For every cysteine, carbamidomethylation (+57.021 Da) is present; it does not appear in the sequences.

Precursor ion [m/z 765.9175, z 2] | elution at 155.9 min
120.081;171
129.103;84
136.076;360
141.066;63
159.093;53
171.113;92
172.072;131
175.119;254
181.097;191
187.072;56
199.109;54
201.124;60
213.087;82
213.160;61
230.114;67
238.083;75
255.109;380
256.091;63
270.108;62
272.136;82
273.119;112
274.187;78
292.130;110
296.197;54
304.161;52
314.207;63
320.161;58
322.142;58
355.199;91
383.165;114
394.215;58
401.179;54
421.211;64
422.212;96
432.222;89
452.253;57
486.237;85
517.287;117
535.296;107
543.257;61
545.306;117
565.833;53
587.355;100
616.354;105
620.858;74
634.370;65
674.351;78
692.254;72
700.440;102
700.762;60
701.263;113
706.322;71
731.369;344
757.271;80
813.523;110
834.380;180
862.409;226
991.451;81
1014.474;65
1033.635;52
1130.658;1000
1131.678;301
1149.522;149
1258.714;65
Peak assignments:
mz,ion
175.119,y1 +R
274.187,y2 +V
587.355,y5 +ALE
700.440,y6 +L
813.523,y7 +L
1130.658,y10 +PGY
565.833,y10^2+
1258.714,y11 +Q
172.072,b2 +NG
273.119,b3 +T
401.179,b4 +Q
620.858,y11-18^2+
255.109,b3-18
256.091,b3-17
383.165,b4-18
136.076,imm. Y
Best hit: NGTQPGYLLALEVR - 0.99
Mods: none
Molecular formula: C68H111N19O21
Calculated monoisotopic mass: 1529.8202 Da
Precursor mass error: +0.2 ppm
Backbone bonds with an ion: 8 of 13
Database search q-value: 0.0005
Measured neutral mass: 1529.820 Da

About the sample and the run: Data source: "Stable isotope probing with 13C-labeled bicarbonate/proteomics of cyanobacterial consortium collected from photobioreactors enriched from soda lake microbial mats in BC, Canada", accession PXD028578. Source organism: Phormidium sp. OSCR. Stable isotope probing with 13C-bicarbonate combined with metaproteomics was used to follow carbon transfer from the cyanobacterium Candidatus Phormidium alkaliphilum to heterotrophic members of an alkaliphilic soda-lake consortium. Cultures from a stirred photobioreactor received 2% 13C bicarbonate under a 16:8 h light:dark cycle. Samples were taken initially and at the end of each day and night over two days. Sample conditions: material: cell pellet; treatment: 13C-bicarbonate (2% 13C); setting: stirred photobioreactor, 16:8 h light:dark. Proteins were subjected to digestion with trypsin. Which instrument and fragmentation? Q Exactive and HCD.